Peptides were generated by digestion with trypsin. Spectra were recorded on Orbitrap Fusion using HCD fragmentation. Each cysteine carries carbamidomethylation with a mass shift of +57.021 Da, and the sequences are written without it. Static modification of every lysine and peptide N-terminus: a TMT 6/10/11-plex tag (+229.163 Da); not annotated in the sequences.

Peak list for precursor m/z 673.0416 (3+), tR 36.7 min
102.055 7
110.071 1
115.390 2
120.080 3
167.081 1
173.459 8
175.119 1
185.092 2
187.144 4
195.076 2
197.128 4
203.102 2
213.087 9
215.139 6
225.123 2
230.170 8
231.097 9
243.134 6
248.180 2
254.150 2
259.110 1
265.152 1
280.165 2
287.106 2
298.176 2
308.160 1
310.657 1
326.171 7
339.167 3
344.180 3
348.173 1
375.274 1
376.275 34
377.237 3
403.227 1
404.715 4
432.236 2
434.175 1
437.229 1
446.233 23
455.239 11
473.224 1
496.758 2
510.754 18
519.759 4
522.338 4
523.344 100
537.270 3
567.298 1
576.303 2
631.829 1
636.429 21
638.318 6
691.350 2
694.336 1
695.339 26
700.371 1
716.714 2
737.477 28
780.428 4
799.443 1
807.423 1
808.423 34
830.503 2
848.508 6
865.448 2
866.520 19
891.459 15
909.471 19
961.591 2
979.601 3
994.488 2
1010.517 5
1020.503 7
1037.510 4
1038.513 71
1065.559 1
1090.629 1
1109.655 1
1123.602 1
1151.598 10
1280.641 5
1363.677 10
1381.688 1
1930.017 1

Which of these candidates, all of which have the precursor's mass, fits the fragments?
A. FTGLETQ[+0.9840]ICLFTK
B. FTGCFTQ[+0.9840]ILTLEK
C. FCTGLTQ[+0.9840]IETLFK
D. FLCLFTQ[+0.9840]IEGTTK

Choice C, FCTGLTQ[+0.9840]IETLFK.

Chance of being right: 99%
Fragment assignments: 376.275 [y1], 523.344 [y2], 636.429 [y3], 737.477 [y4], 866.520 [y5], 979.601 [y6], 377.237 [b1], 537.270 [b2], 638.318 [b3], 695.339 [b4], 808.423 [b5], 909.471 [b6], 1038.513 [b7], 1151.598 [b8], 1280.641 [b9], 1381.688 [b10], 848.508 [y5-H2O], 961.591 [y6-H2O], 1090.629 [y7-H2O], 891.459 [b6-H2O], 1020.503 [b7-H2O], 1363.677 [b10-H2O], 780.428 [a5], 1010.517 [a7], 1123.602 [a8], 187.144 [internal LT-CO], 197.128 [internal LT-H2O], 203.102 [internal TQ[+0.9840]-CO], 213.087 [internal TQ[+0.9840]-H2O], 215.139 [internal LT], 231.097 [internal TQ[+0.9840]], 243.134 [internal Q[+0.9840]I], 326.171 [internal LTQ[+0.9840]-H2O], 344.180 [internal LTQ[+0.9840]], 473.224 [internal TQ[+0.9840]IE], 102.055 [immonium E], 120.080 [immonium F], 230.170 [whole tag]